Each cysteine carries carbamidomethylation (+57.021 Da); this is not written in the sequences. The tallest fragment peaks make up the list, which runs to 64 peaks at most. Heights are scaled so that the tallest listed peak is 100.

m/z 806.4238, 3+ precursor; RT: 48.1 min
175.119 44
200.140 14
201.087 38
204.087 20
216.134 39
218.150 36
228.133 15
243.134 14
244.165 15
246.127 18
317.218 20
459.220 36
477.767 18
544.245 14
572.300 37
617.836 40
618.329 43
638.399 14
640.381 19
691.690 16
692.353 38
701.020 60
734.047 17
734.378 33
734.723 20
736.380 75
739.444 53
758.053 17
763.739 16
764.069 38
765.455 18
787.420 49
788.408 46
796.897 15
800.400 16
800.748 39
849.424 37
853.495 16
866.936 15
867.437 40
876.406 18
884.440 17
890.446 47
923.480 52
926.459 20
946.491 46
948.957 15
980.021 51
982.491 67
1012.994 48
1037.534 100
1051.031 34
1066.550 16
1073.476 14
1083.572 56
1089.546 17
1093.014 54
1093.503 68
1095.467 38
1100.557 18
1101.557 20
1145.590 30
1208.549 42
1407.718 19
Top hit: GASKDILNESERNIHDALHVAK (probable)
Mods: none
Theoretical neutral mass: 2416.2459 Da
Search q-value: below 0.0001
Source protein: T-complex protein 1 subunit gamma (A0A7M6UMW5)
Organism: Nasonia vitripennis
Assignments: 200.140 -> y2-18, 218.150 -> y2, 317.218 -> y3, 459.220 -> b5, 572.300 -> b6, 638.399 -> y6, 734.723 -> y19^3, 763.739 -> y20^3, 764.069 -> y20^3 isotope, 800.748 -> precursor-17^3, 866.936 -> y15^2, 923.480 -> y16^2, 980.021 -> y17^2, 982.491 -> b18^2, 1037.534 -> y18^2, 1051.031 -> b19^2, 1100.557 -> b20^2

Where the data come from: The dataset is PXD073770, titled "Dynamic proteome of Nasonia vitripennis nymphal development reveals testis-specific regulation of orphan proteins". Species of origin: Nasonia vitripennis. Protease for the digest: trypsin. Acquired on Q Exactive HF.